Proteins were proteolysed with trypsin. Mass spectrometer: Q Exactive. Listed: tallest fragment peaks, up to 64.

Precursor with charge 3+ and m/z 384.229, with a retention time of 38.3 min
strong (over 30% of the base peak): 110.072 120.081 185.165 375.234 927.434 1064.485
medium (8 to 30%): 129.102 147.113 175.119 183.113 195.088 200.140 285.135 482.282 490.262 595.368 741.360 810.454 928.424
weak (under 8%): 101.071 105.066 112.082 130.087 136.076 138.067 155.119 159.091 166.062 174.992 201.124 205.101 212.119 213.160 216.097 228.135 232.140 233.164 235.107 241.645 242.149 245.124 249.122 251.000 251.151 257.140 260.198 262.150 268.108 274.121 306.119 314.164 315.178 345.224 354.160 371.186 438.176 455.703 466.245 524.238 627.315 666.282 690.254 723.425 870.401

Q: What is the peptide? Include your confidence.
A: INISQIHIGR (very high)

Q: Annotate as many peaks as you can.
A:
ion	m/z
Imm-H	110.072
y7	810.454
y1	175.119
a2	200.140
y4	482.282
y5	595.368
y3	345.224
y2	232.140
b2	228.135
y6	723.425
Imm-Q	101.071
y4++	241.645
Likely co-fragmented peptide: LVLFHGENHDLSR, 4+, precursor 384.95. Ions: b2 213.160, y2 262.150, y3 375.234, y4 490.262, y6 741.360, y7 870.401, y8 927.434, y9 1064.485